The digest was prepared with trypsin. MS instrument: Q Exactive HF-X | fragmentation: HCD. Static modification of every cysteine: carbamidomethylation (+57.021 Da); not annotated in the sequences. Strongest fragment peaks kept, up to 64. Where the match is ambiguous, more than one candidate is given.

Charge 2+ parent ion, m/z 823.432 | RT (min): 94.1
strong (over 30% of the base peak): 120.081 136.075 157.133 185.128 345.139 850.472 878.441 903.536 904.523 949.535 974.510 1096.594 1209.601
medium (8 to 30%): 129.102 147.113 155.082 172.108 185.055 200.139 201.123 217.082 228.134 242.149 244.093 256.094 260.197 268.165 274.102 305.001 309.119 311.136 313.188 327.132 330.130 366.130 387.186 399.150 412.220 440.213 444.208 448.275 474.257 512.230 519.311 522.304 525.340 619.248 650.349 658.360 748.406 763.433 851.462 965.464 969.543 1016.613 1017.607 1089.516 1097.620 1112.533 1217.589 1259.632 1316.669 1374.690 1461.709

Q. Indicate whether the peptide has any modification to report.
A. No, none to report.

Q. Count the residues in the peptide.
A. Peptide length = 15 residues.

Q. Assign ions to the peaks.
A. 157.133 a2, 120.081 imm(F), 185.128 b2, 136.075 imm(Y), 850.472 y8, 1096.594 y10, 949.535 y9, 129.102 y1-H2O, 1461.709 y13, 366.130 internal-SDY, 387.186 b4, 519.311 y5, 147.113 y1, 650.349 y6, 763.433 y7, 448.275 y4, 1374.690 y12, 260.197 y2

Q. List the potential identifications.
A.
- AISDYFVSIMATSLK - 0.99
Probably mixed in: TDQVIQALVALVQDPEPEHPLR/3 at m/z 823.45, with 217.082 b2, 345.139 b3, 444.208 b4, 748.406 y6, 1217.589 y10